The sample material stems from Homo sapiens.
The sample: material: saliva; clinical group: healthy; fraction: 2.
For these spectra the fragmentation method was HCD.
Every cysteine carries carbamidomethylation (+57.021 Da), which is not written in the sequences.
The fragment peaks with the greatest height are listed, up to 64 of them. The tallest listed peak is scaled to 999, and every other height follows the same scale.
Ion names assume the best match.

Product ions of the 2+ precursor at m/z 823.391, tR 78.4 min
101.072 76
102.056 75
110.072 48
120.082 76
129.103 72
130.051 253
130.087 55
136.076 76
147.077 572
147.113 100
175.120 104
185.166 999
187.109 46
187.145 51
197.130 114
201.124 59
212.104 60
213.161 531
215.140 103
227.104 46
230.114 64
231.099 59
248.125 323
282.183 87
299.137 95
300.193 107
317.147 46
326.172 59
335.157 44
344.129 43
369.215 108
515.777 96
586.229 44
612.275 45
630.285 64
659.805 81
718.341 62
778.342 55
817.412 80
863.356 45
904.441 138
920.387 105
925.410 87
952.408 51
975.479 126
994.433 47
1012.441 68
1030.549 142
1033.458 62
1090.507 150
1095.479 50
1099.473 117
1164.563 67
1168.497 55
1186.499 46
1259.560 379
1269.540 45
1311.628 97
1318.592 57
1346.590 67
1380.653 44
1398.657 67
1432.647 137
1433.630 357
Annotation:
185.166	a2
147.077	y1
213.161	b2
1259.560	y11
1433.630	y13
248.125	y2
130.051	y1-NH3
369.215	b4-H2O
300.193	b3
920.387	y8
1311.628	b12
282.183	b3-H2O
101.072	imm. Q
120.082	imm. F
102.056	imm. E
1346.590	y12
1398.657	b13
1164.563	b11
230.114	y2-H2O
630.285	y11²⁺
1033.458	y9
231.099	y2-NH3
110.072	imm. H
317.147	y3-H2O
227.104	internal PE
187.109	internal VS
863.356	y7
1380.653	b13-H2O
335.157	y3
Peptide: LVSSPELGHDEFSTQ
Reliability: 0.99
Molecular formula: C71H108N18O27
Calculated mass: 1644.7631 Da
Explained intensity: 64%
Cleavages seen: 10 of 14
Species: Homo sapiens
Residues the ladder does not order: L1-V2, P5-E6, H9-E11